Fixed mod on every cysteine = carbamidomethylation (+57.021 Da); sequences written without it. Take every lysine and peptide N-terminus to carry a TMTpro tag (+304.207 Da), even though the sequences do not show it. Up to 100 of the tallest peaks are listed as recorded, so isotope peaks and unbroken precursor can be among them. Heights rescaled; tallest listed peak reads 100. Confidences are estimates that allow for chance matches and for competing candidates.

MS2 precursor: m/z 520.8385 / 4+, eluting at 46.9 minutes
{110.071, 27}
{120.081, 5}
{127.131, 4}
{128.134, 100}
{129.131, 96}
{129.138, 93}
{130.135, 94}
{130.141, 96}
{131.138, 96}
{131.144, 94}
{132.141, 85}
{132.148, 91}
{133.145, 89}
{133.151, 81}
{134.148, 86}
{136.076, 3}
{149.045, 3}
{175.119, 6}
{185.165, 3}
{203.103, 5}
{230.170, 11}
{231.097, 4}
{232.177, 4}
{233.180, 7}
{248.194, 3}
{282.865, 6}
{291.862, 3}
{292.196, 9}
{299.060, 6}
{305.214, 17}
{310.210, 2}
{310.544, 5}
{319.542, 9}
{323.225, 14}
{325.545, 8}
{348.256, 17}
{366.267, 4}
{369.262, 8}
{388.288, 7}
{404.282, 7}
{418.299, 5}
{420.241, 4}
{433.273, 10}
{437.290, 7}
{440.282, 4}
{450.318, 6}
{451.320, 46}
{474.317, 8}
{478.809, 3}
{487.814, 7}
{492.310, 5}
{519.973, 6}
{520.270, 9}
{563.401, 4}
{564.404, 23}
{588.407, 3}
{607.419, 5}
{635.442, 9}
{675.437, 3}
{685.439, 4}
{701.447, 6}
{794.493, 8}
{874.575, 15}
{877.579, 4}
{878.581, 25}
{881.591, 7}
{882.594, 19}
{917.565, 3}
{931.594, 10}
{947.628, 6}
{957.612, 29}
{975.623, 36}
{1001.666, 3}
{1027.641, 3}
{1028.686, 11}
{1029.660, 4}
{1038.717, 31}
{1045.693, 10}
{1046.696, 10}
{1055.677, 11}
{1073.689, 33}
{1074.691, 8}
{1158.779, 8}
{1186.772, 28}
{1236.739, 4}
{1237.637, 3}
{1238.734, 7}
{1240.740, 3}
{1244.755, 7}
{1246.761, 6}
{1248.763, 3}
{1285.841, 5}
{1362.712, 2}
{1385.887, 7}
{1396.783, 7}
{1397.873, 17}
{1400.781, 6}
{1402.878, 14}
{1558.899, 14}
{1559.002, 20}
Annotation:
* 110.071 = Imm-H
* 127.131 = reporter ion
* 128.134 = reporter ion
* 129.131 = reporter ion
* 129.138 = reporter ion
* 130.135 = reporter ion
* 130.141 = reporter ion
* 131.138 = reporter ion
* 131.144 = reporter ion
* 132.141 = reporter ion
* 132.148 = reporter ion
* 133.145 = reporter ion
* 133.151 = reporter ion
* 134.148 = reporter ion
* 292.196 = b2³⁺
* 305.214 = cleaved tag
* 369.262 = b1²⁺
* 451.320 = y1
* 564.404 = y2
* 675.437 = y3-H2O
* 685.439 = b7-H2O²⁺
* 794.493 = y4
* 874.575 = b2
* 947.628 = a3
* 957.612 = b3-H2O
* 975.623 = b3
Call: KHTVLVTELK (prob. 0.98)
Chemical formula: C77[13C]21H169N17[15N]6O24 | Precursor mass error: +0.6 ppm | Explained intensity: 69% | Backbone bonds with an ion: 6 of 9 | Protein's organism: Rattus norvegicus | Observed mass: 2079.325 Da | Stretches of unproven order: V4-V6, T7-E8

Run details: The biological source of the sample is Rattus norvegicus. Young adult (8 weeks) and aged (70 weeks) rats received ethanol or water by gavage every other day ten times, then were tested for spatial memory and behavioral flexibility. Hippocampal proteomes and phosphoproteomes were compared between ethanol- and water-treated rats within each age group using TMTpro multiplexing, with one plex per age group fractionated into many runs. Recorded for this sample: material: hippocampus; time: aged (70 weeks old at start); tmt mix: ethanol gavage and water gavage rats; fraction: 16. Digest: trypsin. The instrument in this experiment was Q Exactive HF.